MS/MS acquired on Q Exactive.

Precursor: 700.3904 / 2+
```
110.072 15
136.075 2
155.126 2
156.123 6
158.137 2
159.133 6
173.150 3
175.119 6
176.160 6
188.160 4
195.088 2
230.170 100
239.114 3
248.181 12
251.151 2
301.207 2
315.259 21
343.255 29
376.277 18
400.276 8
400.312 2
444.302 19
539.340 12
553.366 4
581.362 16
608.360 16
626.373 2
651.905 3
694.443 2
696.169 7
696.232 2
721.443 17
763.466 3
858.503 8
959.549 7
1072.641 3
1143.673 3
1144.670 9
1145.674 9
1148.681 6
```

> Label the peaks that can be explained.
cleaved tag 230.17, b1 343.26, a1 315.26, b2 444.30, y1 376.28, y4-H3PO4 721.44, y3-H3PO4 608.36, b3 581.36, Imm-H 110.07, y2 539.34, y5-H3PO4 858.50, y6-H3PO4 959.55, a3 553.37, b5-H3PO4 763.47, TH internal 239.11, b4 694.44, HL internal 251.15, Imm-Y 136.08

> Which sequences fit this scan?
(tmt)-LTHLS(ph)YK(tmt)
Conf.: 0.99
Could also be: -